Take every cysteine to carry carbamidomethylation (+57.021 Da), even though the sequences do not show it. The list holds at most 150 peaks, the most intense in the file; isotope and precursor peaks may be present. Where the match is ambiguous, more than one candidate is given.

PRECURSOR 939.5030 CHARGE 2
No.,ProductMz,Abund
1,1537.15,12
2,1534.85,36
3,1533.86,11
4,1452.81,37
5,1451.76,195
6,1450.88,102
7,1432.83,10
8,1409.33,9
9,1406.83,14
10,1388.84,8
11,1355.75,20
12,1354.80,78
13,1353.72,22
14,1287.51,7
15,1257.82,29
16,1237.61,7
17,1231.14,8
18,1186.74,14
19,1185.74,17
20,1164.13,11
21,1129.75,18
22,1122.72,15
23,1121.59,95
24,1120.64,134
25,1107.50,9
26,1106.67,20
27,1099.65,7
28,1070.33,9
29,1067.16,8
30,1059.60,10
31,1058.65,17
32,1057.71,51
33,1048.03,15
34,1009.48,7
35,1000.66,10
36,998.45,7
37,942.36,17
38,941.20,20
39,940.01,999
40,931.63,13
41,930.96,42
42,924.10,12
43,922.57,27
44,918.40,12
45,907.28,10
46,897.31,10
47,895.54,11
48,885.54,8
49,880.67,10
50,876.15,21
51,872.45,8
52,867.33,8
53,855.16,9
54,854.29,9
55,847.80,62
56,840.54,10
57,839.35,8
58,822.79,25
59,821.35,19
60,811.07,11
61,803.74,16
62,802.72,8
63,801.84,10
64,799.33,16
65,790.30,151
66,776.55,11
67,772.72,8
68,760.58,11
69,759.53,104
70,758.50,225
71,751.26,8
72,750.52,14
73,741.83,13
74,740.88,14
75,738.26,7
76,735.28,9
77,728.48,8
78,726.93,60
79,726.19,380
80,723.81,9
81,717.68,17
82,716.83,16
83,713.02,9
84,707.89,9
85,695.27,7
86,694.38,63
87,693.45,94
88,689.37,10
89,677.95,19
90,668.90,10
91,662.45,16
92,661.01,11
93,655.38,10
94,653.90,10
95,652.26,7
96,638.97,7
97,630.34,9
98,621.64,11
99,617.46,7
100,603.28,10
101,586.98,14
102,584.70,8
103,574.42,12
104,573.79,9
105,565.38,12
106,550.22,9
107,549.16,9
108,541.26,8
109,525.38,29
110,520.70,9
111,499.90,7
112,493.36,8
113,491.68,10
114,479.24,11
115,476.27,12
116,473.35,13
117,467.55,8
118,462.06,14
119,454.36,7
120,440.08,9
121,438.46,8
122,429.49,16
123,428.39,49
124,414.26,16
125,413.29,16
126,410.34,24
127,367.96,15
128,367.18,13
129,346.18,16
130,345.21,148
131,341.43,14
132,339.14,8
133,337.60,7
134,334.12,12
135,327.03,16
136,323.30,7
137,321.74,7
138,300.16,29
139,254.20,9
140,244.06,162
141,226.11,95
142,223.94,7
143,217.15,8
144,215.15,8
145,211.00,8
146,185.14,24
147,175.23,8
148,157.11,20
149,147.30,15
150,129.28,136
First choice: ALDKPPAGAPSDPSTKPTK
Probability: 99%
Chemical formula: C82H136N22O28
Calculated mass: 1876.9894 Da
Precursor mass error: +1.1 ppm
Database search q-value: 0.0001
Measured neutral mass: 1876.991 Da
Peaks accounted for: y1 (147.30), y3 (345.21), y4 (473.35), y5 (574.42), y7 (758.50), y10 (1057.71), y12 (1185.74), y14 (1353.72), y15 (1450.88), y15 2+ (726.19), y16 2+ (790.30), y17 2+ (847.80), b2 (185.14), b3 (300.16), b4 (428.39), b5 (525.38), b7 (693.45), b8 (750.52), b12 (1120.64), b16 (1533.86), y1-H2O (129.28), y15-H2O (1432.83), b4-H2O (410.34), a2 (157.11), b4 M+1 (429.49), y7 M+1 (759.53), y10 M+1 (1058.65), b12 M+1 (1121.59), y12 M+1 (1186.74)

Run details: The sample comes from Methylorubrum extorquens PA1. Recorded for this sample: strain: PA1; material: bacterial cells; setting: in planta (Arabidopsis thaliana phyllosphere). The digesting enzyme was trypsin. Spectra were acquired by HCD fragmentation; the instrument was Orbitrap Fusion. Low-resolution MS/MS; allow 0.5 m/z on fragment masses.